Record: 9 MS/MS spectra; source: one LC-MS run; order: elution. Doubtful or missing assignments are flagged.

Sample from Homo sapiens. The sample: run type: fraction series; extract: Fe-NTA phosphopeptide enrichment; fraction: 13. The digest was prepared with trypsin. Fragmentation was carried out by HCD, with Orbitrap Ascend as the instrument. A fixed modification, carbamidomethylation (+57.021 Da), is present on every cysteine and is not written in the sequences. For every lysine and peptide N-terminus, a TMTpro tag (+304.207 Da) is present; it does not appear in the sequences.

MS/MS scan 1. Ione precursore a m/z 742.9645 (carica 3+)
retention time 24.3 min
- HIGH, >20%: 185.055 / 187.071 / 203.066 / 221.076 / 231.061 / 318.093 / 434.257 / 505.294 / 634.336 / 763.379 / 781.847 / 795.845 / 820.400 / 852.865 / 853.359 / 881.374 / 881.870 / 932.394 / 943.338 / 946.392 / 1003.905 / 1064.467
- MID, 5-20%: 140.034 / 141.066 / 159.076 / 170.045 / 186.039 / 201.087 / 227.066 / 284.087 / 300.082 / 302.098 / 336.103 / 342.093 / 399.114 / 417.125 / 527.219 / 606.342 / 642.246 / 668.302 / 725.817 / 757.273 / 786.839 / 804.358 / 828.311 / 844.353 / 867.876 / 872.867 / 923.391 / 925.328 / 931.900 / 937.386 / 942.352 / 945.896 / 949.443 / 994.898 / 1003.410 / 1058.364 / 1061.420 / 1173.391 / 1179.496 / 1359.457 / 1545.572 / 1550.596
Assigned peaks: 221.08 [y2 +DS] | 336.10 [y3 +D] | 434.26 [b1 +E] | 505.29 [b2 +A] | 634.34 [b3 +E] | 763.38 [b4 +E] | 820.40 [b5 +G] | 949.44 [b6 +E] | 1064.47 [b7 +D] | 1179.50 [b8 +D] | 668.30 [b9^2 +R] | 725.82 [b10^2 +D] | 853.36 [b13^2 +SAN[Ammonia-loss]] | 881.87 [b14^2 +G] | 946.39 [b15^2 +E] | 1003.91 [b16^2 +D] | 1061.42 [b17^2 +D] | 203.07 [y2-18] | 318.09 [y3-18] | 795.85 [b12-18^2] | 844.35 [b13-18^2] | 872.87 [b14-18^2] | 937.39 [b15-18^2] | 994.90 [b16-18^2] | 606.34 [a3] | 141.07 [internal SA-18] | 159.08 [internal SA] | 187.07 [internal EG] | 201.09 [internal AE] | 231.06 [internal DD] | 284.09 [internal N[Ammonia-loss]GE] | 302.10 [internal GED] | 399.11 [internal N[Ammonia-loss]GED] | 417.13 [internal GEDD]
Possible peptides:
1) EAEEGEDDRDSAN[Ammonia-loss]GEDDS (confidence 70%)

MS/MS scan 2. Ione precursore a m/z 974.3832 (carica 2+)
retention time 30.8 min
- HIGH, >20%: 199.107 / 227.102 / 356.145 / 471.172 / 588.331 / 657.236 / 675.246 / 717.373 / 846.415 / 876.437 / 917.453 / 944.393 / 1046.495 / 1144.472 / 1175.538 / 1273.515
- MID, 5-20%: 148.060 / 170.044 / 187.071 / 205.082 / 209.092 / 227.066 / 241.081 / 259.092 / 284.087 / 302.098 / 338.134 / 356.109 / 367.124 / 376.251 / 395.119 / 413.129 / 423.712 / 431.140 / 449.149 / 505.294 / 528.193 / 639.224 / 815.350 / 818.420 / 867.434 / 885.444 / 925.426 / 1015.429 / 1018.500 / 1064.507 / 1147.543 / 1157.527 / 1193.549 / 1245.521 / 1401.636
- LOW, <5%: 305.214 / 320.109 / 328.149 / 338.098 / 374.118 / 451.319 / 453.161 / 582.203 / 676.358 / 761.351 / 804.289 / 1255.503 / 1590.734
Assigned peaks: 148.06 [y1 +E] | 205.08 [y2 +G] | 320.11 [y3 +D] | 449.15 [y4 +E] | 675.25 [y6 +PE] | 804.29 [y7 +E] | 376.25 [b1 +A] | 505.29 [b2 +E] | 815.35 [b4 +T[Phospho]E] | 944.39 [b5 +E] | 1015.43 [b6 +A] | 1144.47 [b7 +E] | 1273.52 [b8 +E] | 187.07 [y2-18] | 302.10 [y3-18] | 431.14 [y4-18] | 657.24 [y6-18] | 588.33 [b3-98] | 717.37 [b4-98] | 846.42 [b5-98] | 917.45 [b6-98] | 1046.50 [b7-98] | 1175.54 [b8-98] | 1255.50 [b8-18] | 1401.64 [b10-98] | 1245.52 [a8] | 199.11 [internal EP-28] | 209.09 [internal EP-18] | 227.10 [internal EP] | 241.08 [internal EE-18] | 259.09 [internal EE] | 338.13 [internal EEP-18] | 356.11 [internal EED-18] | 356.15 [internal EEP] | 374.12 [internal EED] | 471.17 [internal PEED] | 528.19 [internal PEEDG] | 305.21 [whole tag]
Possible peptides:
1) AET[Phospho]EEAEEPEEDGE (confidence 99%)

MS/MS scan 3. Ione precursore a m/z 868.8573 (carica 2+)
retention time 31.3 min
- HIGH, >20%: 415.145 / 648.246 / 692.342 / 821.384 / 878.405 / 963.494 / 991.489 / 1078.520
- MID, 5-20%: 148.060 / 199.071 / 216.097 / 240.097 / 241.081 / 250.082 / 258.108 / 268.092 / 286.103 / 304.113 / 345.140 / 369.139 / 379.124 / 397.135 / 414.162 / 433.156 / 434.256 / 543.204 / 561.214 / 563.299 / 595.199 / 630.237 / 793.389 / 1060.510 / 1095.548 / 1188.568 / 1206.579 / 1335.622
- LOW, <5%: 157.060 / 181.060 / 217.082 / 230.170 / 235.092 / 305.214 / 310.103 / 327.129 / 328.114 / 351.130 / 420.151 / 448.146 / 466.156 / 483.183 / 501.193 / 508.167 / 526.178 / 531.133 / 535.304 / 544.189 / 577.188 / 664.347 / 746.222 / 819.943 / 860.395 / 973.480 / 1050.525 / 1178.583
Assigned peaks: 148.06 [y1 +E] | 531.13 [y4 +ESS[Phospho]] | 746.22 [y6 +SQ] | 434.26 [b1 +E] | 563.30 [b2 +E] | 692.34 [b3 +E] | 821.38 [b4 +E] | 878.41 [b5 +G] | 991.49 [b6 +I] | 1078.52 [b7 +S] | 1206.58 [b8 +Q] | 1335.62 [b9 +E] | 217.08 [y2-98] | 304.11 [y3-98] | 433.16 [y4-98] | 561.21 [y5-98] | 648.25 [y6-98] | 860.40 [b5-18] | 973.48 [b6-18] | 1060.51 [b7-18] | 1188.57 [b8-18] | 535.30 [a2] | 664.35 [a3] | 793.39 [a4] | 963.49 [a6] | 1050.53 [a7] | 1178.58 [a8] | 216.10 [internal SQ] | 240.10 [internal QE-18] | 258.11 [internal QE] | 327.13 [internal SQE-18] | 345.14 [internal SQE] | 305.21 [whole tag]
Possible peptides:
1) EEEEGISQESS[Phospho]E (confidence 65%)
2) EEEEGISQES[Phospho]SE (confidence 30%)

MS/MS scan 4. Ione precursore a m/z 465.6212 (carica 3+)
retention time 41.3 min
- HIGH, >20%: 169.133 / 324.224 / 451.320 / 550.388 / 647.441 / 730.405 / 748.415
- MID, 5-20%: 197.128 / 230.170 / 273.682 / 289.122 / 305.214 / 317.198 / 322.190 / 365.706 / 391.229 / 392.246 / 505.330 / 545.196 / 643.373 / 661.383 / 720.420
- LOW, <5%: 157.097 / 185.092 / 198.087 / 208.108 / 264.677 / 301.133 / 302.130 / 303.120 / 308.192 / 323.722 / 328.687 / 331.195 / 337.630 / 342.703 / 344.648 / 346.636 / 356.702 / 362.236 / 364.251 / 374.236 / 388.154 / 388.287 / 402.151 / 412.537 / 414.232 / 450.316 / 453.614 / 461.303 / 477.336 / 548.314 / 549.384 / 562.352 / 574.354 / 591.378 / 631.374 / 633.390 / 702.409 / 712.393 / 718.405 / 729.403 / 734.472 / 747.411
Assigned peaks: 451.32 [y1 +K] | 550.39 [y2 +V] | 647.44 [y3 +P] | 324.22 [y3^2] | 734.47 [y4 +S] | 392.25 [b1 +S] | 505.33 [b2 +L] | 574.35 [b3 +S[Dehydrated]] | 661.38 [b4 +S] | 748.42 [b5 +S] | 643.37 [b4-18] | 730.41 [b5-18] | 364.25 [a1] | 477.34 [a2] | 633.39 [a4] | 720.42 [a5] | 157.10 [internal SP-28] | 169.13 [internal PV-28] | 185.09 [internal SP] | 197.13 [internal PV] | 305.21 [whole tag]
Possible peptides:
1) SLS[Dehydrated]SSPVK (confidence 55%)
2) SLSS[Dehydrated]SPVK (confidence 35%)

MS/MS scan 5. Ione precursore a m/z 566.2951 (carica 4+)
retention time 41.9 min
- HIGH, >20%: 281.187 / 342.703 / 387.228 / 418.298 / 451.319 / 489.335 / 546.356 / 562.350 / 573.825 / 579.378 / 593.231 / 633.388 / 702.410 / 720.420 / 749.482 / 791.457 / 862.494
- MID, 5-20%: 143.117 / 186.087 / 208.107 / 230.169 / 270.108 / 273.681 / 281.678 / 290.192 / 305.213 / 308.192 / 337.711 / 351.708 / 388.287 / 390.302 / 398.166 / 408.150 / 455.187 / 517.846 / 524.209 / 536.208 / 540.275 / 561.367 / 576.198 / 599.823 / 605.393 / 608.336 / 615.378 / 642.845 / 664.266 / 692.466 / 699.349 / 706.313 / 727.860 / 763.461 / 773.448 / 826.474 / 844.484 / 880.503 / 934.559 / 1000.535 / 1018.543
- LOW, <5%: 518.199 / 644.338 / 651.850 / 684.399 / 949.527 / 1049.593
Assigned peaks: 451.32 [y1 +K] | 579.38 [y2 +Q] | 290.19 [y2^2] | 692.47 [y3 +L] | 749.48 [y4 +G] | 934.56 [y6 +GQ] | 1049.59 [y7 +N[Deamidated]] | 573.83 [y8^2 +P] | 418.30 [b1 +L] | 489.34 [b2 +A] | 546.36 [b3 +G] | 633.39 [b4 +S] | 720.42 [b5 +S] | 791.46 [b6 +A] | 862.49 [b7 +A] | 949.53 [b8 +S] | 561.37 [y2-18] | 562.35 [y2-17] | 281.68 [y2-17^2] | 608.34 [y9-98^2] | 651.85 [y10-98^2] | 615.38 [b4-18] | 702.41 [b5-18] | 773.45 [b6-18] | 844.48 [b7-18] | 1018.54 [b9-98] | 390.30 [a1] | 605.39 [a4] | 763.46 [a6] | 186.09 [internal GQ] | 270.11 [internal PN[Deamidated]G] | 398.17 [internal PN[Deamidated]GQ] | 455.19 [internal PN[Deamidated]GQG] | 305.21 [whole tag]
Possible peptides:
1) LAGSSAASS[Phospho]PN[Deamidated]GQGLQK (confidence 90%)

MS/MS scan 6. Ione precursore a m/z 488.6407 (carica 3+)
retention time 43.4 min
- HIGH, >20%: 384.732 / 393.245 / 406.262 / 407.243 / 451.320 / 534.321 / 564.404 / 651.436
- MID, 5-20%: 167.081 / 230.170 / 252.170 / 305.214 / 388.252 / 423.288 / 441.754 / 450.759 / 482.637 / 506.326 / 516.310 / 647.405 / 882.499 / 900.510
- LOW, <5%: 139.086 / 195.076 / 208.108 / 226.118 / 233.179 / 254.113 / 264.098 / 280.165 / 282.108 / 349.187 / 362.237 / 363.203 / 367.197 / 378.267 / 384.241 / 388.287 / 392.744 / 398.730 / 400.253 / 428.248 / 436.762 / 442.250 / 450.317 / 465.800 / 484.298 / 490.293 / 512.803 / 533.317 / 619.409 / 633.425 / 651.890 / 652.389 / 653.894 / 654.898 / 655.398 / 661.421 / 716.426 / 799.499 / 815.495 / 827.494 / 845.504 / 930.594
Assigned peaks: 451.32 [y1 +K] | 564.40 [y2 +I] | 651.44 [y3 +S] | 930.59 [y6 +LS[Dehydrated]P] | 465.80 [y6^2] | 406.26 [b1 +T] | 534.32 [b2 +Q] | 647.41 [b3 +L] | 716.43 [b4 +S[Dehydrated]] | 900.51 [b6 +PS] | 633.43 [y3-18] | 799.50 [y5-18] | 400.25 [y5-18^2] | 516.31 [b2-18] | 882.50 [b6-18] | 378.27 [a1] | 506.33 [a2] | 619.41 [a3] | 482.64 [precursor-18^3] | 139.09 [internal S[Dehydrated]P-28] | 167.08 [internal S[Dehydrated]P] | 254.11 [internal S[Dehydrated]PS] | 280.17 [internal LS[Dehydrated]P] | 367.20 [internal LS[Dehydrated]PS] | 305.21 [whole tag]
Possible peptides:
1) TQLS[Dehydrated]PSIK (confidence 85%)

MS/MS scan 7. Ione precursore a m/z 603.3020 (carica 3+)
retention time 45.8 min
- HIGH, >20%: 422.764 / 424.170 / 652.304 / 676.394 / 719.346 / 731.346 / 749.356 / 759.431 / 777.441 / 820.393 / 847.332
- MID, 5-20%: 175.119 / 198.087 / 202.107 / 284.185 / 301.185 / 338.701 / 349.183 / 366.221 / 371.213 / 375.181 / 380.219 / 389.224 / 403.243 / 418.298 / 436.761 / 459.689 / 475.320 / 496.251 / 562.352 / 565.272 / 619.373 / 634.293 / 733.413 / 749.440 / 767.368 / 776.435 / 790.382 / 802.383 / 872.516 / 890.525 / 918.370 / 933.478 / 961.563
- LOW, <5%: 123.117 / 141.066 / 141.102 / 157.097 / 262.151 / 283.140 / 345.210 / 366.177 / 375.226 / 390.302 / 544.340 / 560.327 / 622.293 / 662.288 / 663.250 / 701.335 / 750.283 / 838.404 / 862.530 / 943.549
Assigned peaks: 175.12 [y1 +R] | 262.15 [y2 +S] | 349.18 [y3 +S] | 496.25 [y4 +F] | 663.25 [y5 +S[Phospho]] | 750.28 [y6 +S] | 847.33 [y7 +P] | 424.17 [y7^2] | 918.37 [y8 +A] | 459.69 [y8^2] | 418.30 [b1 +L] | 475.32 [b2 +G] | 562.35 [b3 +S] | 619.37 [b4 +G] | 676.39 [b5 +G] | 777.44 [b6 +T] | 890.53 [b7 +I] | 961.56 [b8 +A] | 565.27 [y5-98] | 283.14 [y5-98^2] | 652.30 [y6-98] | 749.36 [y7-98] | 375.18 [y7-98^2] | 820.39 [y8-98] | 933.48 [y9-98] | 544.34 [b3-18] | 759.43 [b6-18] | 872.52 [b7-18] | 943.55 [b8-18] | 390.30 [a1] | 862.53 [a7]
Possible peptides:
1) LGSGGTIAPSS[Phospho]FSSR (confidence 95%)

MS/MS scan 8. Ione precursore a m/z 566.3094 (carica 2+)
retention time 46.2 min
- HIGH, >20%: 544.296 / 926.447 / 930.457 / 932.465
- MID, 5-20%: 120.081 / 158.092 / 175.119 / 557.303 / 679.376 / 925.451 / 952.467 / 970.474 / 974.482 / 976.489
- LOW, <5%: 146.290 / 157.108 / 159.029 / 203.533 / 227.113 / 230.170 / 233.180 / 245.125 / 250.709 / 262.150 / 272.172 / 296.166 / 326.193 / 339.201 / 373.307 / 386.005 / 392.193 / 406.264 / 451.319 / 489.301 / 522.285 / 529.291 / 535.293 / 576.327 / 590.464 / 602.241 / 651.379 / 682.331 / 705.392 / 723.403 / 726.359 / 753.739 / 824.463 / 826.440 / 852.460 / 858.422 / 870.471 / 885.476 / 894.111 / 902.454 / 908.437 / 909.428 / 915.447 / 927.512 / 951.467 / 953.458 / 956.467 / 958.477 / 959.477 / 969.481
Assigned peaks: 175.12 [y1 +R] | 262.15 [y2 +S] | 726.36 [y6] | 406.26 [b1 +T] | 576.33 [b3 +TS[Dehydrated]] | 723.40 [b4 +F] | 870.47 [b5 +F] | 157.11 [y1-18] | 158.09 [y1-17] | 245.13 [y2-17] | 392.19 [y3-17] | 489.30 [b2-18] | 705.39 [b4-18] | 852.46 [b5-18] | 557.30 [precursor-18^2] | 120.08 [imm(F)]
Possible peptides:
1) TTS[Dehydrated]FFSR (confidence 60%)
2) TT[Dehydrated]SFFSR (confidence 30%)

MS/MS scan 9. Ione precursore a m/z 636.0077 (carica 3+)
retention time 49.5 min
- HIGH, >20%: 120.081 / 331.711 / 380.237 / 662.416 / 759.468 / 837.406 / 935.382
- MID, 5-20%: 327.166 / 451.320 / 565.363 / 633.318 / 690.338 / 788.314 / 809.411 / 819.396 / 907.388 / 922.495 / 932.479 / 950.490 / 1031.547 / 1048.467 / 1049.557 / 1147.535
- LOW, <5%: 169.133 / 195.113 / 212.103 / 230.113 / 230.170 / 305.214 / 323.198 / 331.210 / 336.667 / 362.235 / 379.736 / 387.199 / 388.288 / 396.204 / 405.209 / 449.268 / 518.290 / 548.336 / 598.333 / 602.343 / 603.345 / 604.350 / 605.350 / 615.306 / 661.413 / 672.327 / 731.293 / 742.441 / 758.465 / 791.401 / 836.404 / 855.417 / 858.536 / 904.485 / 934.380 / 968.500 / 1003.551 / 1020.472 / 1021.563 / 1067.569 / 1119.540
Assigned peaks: 451.32 [y1 +K] | 565.36 [y2 +N] | 662.42 [y3 +P] | 331.71 [y3^2] | 759.47 [y4 +P] | 380.24 [y4^2] | 858.54 [y5 +V] | 362.24 [b1 +G] | 449.27 [b2 +S] | 731.29 [b4 +S[Phospho]D] | 788.31 [b5 +G] | 935.38 [b6 +F] | 1048.47 [b7 +I] | 1147.54 [b8 +V] | 548.34 [y2-17] | 323.20 [y3-17^2] | 742.44 [y4-17] | 518.29 [b3-98] | 633.32 [b4-98] | 690.34 [b5-98] | 837.41 [b6-98] | 950.49 [b7-98] | 1049.56 [b8-98] | 907.39 [a6] | 1020.47 [a7] | 1119.54 [a8] | 603.35 [precursor-98^3] | 195.11 [internal PP] | 212.10 [internal PN] | 120.08 [imm(F)] | 305.21 [whole tag]
Possible peptides:
1) GSS[Phospho]DGFIVPPNK (confidence 85%)